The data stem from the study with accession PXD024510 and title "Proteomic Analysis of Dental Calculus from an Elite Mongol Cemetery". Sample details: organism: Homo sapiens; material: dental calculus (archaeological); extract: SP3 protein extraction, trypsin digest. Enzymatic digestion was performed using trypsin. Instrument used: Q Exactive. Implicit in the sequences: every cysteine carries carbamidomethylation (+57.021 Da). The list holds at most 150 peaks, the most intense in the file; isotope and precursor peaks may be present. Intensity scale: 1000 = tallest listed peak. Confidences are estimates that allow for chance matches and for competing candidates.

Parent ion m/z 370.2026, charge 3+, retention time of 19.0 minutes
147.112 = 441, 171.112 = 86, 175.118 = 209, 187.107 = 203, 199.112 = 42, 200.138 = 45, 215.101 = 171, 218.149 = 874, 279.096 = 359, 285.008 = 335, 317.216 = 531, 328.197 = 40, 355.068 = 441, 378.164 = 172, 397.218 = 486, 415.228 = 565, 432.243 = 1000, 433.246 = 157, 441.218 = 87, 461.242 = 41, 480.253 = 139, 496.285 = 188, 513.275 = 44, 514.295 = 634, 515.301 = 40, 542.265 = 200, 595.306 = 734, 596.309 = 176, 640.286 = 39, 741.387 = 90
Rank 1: KQASVYDVAK - 90%
Modified residues: none | Formula: C49H81N13O16 | Calculated monoisotopic mass: 1107.5924 Da | Mass error: -5.8 ppm | Intensity explained: 81% | Neutral mass: 1107.586 Da | Order not shown by the fragments: K1-A3
Explained peaks: 147.112 y1, 171.112 internal VA, 187.107 internal SV, 199.112 b4-H2O++, 200.138 y2-H2O, 215.101 internal DV, 218.149 y2, 279.096 internal YD, 317.216 y3, 328.197 b3, 378.164 internal VYD, 397.218 b4-H2O, 415.228 b4, 432.243 y4, 433.246 y4 M+1, 496.285 b5-H2O, 514.295 b5, 515.301 b5 M+1, 595.306 y5, 596.309 y5 M+1